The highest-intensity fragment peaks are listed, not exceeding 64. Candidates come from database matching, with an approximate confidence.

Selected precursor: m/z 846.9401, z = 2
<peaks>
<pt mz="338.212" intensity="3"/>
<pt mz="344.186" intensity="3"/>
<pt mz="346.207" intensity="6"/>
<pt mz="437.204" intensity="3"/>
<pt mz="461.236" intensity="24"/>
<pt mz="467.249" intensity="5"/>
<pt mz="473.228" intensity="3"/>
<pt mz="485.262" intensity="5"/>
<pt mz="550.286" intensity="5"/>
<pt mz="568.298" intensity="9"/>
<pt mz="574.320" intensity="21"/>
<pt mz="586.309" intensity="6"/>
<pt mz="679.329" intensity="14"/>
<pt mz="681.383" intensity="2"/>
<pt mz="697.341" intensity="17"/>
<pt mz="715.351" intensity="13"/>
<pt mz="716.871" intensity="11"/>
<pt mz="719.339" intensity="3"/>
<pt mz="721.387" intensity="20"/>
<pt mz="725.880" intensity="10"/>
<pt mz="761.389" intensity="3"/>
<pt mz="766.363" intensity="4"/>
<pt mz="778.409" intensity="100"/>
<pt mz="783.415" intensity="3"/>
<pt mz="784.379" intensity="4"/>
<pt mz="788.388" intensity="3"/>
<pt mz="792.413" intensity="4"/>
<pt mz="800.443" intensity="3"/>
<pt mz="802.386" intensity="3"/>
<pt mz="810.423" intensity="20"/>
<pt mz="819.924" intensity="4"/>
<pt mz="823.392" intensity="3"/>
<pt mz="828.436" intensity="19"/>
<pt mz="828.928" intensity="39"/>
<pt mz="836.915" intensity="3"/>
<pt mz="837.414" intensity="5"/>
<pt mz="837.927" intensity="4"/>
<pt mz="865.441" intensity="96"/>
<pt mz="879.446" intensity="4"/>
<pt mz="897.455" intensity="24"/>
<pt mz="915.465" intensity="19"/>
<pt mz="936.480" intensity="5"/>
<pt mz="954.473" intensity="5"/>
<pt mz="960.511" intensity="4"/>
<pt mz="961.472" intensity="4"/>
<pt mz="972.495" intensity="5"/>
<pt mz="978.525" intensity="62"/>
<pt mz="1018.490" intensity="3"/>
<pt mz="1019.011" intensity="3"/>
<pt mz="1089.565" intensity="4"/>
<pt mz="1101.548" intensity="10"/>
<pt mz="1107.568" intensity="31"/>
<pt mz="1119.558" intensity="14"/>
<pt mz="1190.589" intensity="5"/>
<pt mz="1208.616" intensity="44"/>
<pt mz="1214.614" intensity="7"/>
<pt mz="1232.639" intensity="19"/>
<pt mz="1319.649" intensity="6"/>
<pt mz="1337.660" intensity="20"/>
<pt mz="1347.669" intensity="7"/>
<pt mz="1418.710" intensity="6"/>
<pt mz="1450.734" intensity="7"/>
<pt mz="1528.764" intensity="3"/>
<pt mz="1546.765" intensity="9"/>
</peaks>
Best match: ELLQ(+0.98)TELSGFLDAQK
Confidence: very strong
Close rivals: nothing close
Precursor error: +2.3 ppm
Intensity explained: 83%
Bond coverage: 13 of 14
From protein: Protein S100-A1 (S100A1, P23297)
Taxon: Homo sapiens
Order not shown by the fragments: E1-L2
Peaks accounted for: y(3) (346.207), y(4) (461.236), b(4)-H2O (467.249), internal LQ(+0.98)TE (473.228), b(4) (485.262), b(5)-H2O (568.298), y(5) (574.320), b(5) (586.309), b(6)-H2O (697.341), b(6) (715.351), y(13)-H2O++ (716.871), y(6) (721.387), y(13)++ (725.880), y(7)-NH3 (761.389), y(7) (778.409), a(7) (800.443), b(7)-H2O (810.423), b(7) (828.436), p-H2O++ (837.927), y(8) (865.441), b(8)-H2O (897.455), b(8) (915.465), b(9)-H2O (954.473), y(9)-H2O (960.511), b(9) (972.495), y(9) (978.525), y(10)-H2O (1089.565), b(10)-H2O (1101.548), y(10) (1107.568), b(10) (1119.558), y(11) (1208.616), b(11) (1232.639), y(12)-H2O (1319.649), y(12) (1337.660), b(12) (1347.669), b(13) (1418.710), y(13) (1450.734), b(14)-H2O (1528.764), b(14) (1546.765)

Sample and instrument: Organism of origin: Homo sapiens. Recorded for this sample: material: cerebral cortex; time: adult. Digest: trypsin. Data were collected with CID fragmentation on LTQ Orbitrap Velos.